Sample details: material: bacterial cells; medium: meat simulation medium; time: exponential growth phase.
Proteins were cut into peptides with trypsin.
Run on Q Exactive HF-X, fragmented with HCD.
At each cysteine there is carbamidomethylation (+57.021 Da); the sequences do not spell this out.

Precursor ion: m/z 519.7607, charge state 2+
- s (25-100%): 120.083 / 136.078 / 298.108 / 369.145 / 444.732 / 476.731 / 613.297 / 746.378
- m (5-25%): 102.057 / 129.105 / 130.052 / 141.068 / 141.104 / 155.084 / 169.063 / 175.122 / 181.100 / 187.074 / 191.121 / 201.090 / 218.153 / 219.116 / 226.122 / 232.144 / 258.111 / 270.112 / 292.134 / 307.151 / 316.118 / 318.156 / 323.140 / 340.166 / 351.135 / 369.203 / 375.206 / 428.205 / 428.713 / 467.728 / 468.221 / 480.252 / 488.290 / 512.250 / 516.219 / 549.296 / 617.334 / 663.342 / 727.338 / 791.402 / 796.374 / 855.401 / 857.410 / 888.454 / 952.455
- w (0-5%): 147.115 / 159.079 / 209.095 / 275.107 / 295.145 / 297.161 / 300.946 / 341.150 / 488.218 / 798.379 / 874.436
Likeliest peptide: YQEEIAER isolated at M+1 (confidence 0.90)
Theoretical neutral mass: 1036.4825 Da; Backbone bonds with an ion: 6 of 7; Order taken from the database: A6-E7
Labelled peaks:
| m/z | ion |
|---|---|
| 102.06 | immonium E |
| 136.08 | immonium Y |
| 175.12 | y1 |
| 275.11 | b2-NH3 |
| 292.13 | b2 |
| 375.21 | y3 |
| 428.71 | y7-H2O++ |
| 488.29 | y4 |
| 617.33 | y5 |
| 746.38 | y6 |
| 857.41 | y7-NH3 |
| 874.44 | y7 |
Probably co-isolated: EGEAFAPGANPM[+15.9949]HGR/3 at m/z 519.58, with b2 187.07, y2 232.14, b3 316.12, y3 369.20, y5 613.30, y6 727.34, y7 798.38, y8 855.40, y9 952.46